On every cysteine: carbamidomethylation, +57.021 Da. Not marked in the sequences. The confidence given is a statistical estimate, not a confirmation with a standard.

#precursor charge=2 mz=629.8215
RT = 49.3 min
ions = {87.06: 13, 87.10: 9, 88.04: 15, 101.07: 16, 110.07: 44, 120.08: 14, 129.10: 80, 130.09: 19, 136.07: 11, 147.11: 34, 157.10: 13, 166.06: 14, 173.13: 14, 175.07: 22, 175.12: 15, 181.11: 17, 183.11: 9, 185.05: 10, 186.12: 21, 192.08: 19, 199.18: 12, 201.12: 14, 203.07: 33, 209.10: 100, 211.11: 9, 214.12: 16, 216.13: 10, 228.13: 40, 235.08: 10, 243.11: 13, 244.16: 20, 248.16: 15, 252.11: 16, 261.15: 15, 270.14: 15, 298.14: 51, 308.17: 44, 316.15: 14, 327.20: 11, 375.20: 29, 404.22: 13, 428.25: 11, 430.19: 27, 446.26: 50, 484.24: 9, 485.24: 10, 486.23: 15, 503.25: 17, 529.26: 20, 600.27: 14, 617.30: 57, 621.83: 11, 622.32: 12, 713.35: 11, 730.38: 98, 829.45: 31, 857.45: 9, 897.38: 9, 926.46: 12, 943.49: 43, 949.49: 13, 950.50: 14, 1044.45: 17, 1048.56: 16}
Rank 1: DSLNVLNQNNK [0.99]
Backbone bonds with an ion: 9 of 10 | From protein: Prefoldin subunit 5 (PFDN5, A0A671W2N2) | Protein's organism: Sparus aurata | Neutral mass: 1257.628 Da
Matched peaks:
87.06,imm. N
88.04,a1
101.07,imm. Q
129.10,y1-H2O
130.09,y1-NH3
147.11,y1
173.13,internal SL-CO
175.07,a2
183.11,internal SL-H2O
185.05,b2-H2O
186.12,internal NV-CO
201.12,internal SL
203.07,b2
214.12,internal NV
228.13,internal LN
243.11,internal NQ
261.15,y2
298.14,b3-H2O
316.15,b3
327.20,internal LNV
375.20,y3
430.19,b4
485.24,y4-H2O
486.23,y4-NH3
503.25,y4
529.26,b5
600.27,y5-NH3
617.30,y5
713.35,y6-NH3
730.38,y6
829.45,y7
926.46,y8-NH3
943.49,y8
Apparently also in the isolation window: AHVFQIDPTTK, charge 2, m/z 628.84; its peaks: b2 209.10, y2 248.16, b3 308.17, y4 446.26, y8 949.49, y9 1048.56

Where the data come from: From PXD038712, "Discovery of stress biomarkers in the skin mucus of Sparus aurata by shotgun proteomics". The sample under study is from Sparus aurata. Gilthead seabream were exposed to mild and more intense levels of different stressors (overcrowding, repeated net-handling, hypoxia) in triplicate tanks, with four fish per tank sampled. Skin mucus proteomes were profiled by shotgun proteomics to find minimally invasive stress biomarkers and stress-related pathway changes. The sample: material: skin mucus; treatment: hypoxia. The sample was digested using trypsin. Analysis was carried out on Q Exactive.